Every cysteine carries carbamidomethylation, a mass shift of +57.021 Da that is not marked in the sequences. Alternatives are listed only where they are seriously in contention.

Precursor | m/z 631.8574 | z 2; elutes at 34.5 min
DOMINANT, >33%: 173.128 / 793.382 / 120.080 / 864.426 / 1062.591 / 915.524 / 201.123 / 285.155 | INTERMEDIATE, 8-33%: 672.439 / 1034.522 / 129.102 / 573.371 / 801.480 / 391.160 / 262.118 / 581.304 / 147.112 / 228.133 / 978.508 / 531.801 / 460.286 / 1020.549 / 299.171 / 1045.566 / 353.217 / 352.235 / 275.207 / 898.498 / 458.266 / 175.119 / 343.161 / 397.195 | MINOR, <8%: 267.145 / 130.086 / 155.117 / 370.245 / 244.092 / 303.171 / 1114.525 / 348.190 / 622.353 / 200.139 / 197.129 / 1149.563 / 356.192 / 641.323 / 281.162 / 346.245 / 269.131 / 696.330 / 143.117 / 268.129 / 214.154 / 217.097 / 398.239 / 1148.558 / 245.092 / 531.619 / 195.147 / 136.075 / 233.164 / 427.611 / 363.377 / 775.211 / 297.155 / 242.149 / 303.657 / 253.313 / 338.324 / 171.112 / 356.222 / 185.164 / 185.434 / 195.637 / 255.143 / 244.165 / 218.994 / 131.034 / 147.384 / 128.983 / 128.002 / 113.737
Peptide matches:
1) SLFNEVLNAKK (almost certain, 99%)
PTMs: none | Monoisotopic mass: 1261.7030 Da | Precursor error: -2.2 ppm | Backbone bonds with an ion: 9 of 10 | Source protein: L-threonine dehydratase (ilvA, A5FIN1) | Position in protein: 2-12 | Measured neutral mass: 1261.700 Da | Residues the ladder does not order: S1-L2
Annotation:
mz,ion
173.128,a2
120.080,immonium F
1062.591,y9
915.524,y8
201.123,b2
672.439,y6
129.102,y1-H2O
573.371,y5
801.480,y7
391.160,FNE internal
262.118,FN internal
147.112,y1
531.801,y9^2
460.286,y4
299.171,LNA internal
1045.566,y9-NH3
275.207,y2
898.498,y8-NH3
458.266,y8^2
343.161,NEV internal
130.086,y1-NH3
244.092,NE internal
348.190,b3
200.139,AK internal
346.245,y3
Apparently also in the isolation window: INGIAPDTFGTR, charge 2, m/z 631.33; its peaks: y1 175.119, b2 228.133, b3 285.155, b4 398.239, y5 581.304, y6 696.330, y7 793.382, y10 1034.522

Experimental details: Origin (species): Flavobacterium johnsoniae UW101. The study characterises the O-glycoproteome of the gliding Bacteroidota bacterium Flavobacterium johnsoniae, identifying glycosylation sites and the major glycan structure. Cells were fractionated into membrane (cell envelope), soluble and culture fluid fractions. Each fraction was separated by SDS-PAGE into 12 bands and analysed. Experimental condition: strain: UW101; extract: SDS-PAGE gel bands, trypsin digest. Digestion was done with trypsin. The measurements were made on Orbitrap Fusion Lumos.